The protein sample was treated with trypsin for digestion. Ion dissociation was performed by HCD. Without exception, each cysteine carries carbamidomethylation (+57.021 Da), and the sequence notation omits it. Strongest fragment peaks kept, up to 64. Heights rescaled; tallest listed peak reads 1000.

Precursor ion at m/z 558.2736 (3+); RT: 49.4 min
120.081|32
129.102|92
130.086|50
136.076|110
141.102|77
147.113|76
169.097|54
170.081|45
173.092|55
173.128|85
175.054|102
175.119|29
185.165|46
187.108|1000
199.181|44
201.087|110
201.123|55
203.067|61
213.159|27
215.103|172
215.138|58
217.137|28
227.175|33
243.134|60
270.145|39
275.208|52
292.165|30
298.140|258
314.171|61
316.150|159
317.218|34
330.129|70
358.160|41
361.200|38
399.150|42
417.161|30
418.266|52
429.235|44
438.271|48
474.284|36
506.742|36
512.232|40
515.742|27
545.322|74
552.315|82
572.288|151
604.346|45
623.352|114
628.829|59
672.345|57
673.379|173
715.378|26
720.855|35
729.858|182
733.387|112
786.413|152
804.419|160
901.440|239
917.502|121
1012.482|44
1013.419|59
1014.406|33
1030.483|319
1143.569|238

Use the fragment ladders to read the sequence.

Since the precursor at m/z 558.2736 has charge 3+, its neutral mass is 1671.799 Da.

y ladder from the C-terminus, baseline water + proton = 19.018:
y1 147.113: +128.095 = K
y2 275.208: +128.095 = K
y3 438.271: +163.063 = Y
y4 552.315: +114.044 = N
y5 623.352: +71.037 = A
y6 786.413: +163.061 = Y
y7 901.440: +115.027 = D
y8 1030.483: +129.043 = E
y9 1143.569: +113.086 = L/I
From the end of the y ladder to the whole peptide (MH+): 529.24 = a gap of unknown composition

b ions: N-terminus first, starting mass one proton (1.007):
b2 215.103: +214.096 = perhaps D + V (order unknown)
b3 330.129: +115.026 = D
b4 417.161: +87.032 = S

Across the two ladders, b 417.161 to the complement of y 1143.569: 113.08 = L/I

From these steps alone: <gap 214.096>DSLLEDYANYKK. L = Leu or Ile.

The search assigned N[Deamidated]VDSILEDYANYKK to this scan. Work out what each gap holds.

214.096 = N[Deamidated]V (calculated 214.095)
The peptide's calculated mass is 1671.799 Da.

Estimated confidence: 99%
Fragment ions: y1 at 147.113, y2 at 275.208, y3 at 438.271, y4 at 552.315, y5 at 623.352, y6 at 786.413, y7 at 901.440, y8 at 1030.483, y8^2 at 515.742, y9 at 1143.569, y9^2 at 572.288, y10^2 at 628.829, y11^2 at 672.345, y12^2 at 729.858, b2 at 215.103, b3 at 330.129, b4 at 417.161, y1-H2O at 129.102, y1-NH3 at 130.086, y8-H2O at 1012.482, y8-H2O^2 at 506.742, y12-H2O^2 at 720.855, b4-H2O at 399.150, b5-H2O at 512.232, a2 at 187.108, int(SI-CO) at 173.128, int(IL-CO) at 199.181, int(SI) at 201.123, int(DS) at 203.067, int(LE-CO) at 215.138, int(IL) at 227.175, int(LE) at 243.134, int(YK) at 292.165, int(DSI-H2O) at 298.140, int(DSI) at 316.150, int(LED) at 358.160, int(DSIL) at 429.235, Imm-Y at 136.076